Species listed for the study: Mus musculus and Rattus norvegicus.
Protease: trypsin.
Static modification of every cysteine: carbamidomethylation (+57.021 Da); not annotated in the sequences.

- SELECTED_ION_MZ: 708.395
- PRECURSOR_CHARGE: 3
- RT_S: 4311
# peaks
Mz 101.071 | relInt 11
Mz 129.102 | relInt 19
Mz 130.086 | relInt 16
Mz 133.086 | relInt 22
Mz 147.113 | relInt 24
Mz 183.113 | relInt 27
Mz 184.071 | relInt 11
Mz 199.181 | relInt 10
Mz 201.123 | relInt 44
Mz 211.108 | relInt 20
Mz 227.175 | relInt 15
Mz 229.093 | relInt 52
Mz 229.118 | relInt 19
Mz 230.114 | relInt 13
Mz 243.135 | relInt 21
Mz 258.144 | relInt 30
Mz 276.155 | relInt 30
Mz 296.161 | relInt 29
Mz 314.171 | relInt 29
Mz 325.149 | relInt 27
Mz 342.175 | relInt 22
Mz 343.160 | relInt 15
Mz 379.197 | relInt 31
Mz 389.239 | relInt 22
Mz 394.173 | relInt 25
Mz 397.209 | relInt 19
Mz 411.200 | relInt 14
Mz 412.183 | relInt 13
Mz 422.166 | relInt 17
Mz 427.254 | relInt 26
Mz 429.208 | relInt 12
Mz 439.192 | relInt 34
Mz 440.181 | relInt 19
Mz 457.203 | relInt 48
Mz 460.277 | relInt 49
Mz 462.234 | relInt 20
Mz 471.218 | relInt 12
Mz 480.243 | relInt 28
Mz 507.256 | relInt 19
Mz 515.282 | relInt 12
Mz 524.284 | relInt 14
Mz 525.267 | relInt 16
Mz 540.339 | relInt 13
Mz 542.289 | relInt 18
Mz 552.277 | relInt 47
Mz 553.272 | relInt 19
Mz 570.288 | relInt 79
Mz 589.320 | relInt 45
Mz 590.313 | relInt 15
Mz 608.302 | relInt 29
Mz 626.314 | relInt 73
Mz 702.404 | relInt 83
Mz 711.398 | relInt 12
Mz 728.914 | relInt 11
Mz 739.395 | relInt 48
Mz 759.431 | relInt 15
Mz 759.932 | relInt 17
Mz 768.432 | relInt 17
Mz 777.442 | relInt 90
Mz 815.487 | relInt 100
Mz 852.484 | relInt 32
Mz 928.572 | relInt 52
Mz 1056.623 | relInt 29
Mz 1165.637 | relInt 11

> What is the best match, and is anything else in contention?
EVNNIPPTTTQILLEALEK, probability 99%

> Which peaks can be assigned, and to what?
immonium Q at 101.071, y1-H2O at 129.102, y1-NH3 at 130.086, y1 at 147.113, internal IL-CO at 199.181, a2 at 201.123, b2-H2O at 211.108, internal IL at 227.175, internal NN at 229.093, b2 at 229.118, internal TQ at 230.114, internal LE at 243.135, y2-H2O at 258.144, y2 at 276.155, internal PPT at 296.161, internal LEA at 314.171, b3-H2O at 325.149, internal NNI at 342.175, b3 at 343.160, y3 at 389.239, internal PPTT at 397.209, internal LLEA at 427.254, a4 at 429.208, b4-H2O at 439.192, b4-NH3 at 440.181, b4 at 457.203, y4 at 460.277, a5 at 542.289, b5-H2O at 552.277, b5 at 570.288, y5 at 589.320, internal PPTTTQ at 626.314, y6 at 702.404, y13++ at 728.914, y14-H2O++ at 768.432, y14++ at 777.442, y7 at 815.487, y8 at 928.572, y9 at 1056.623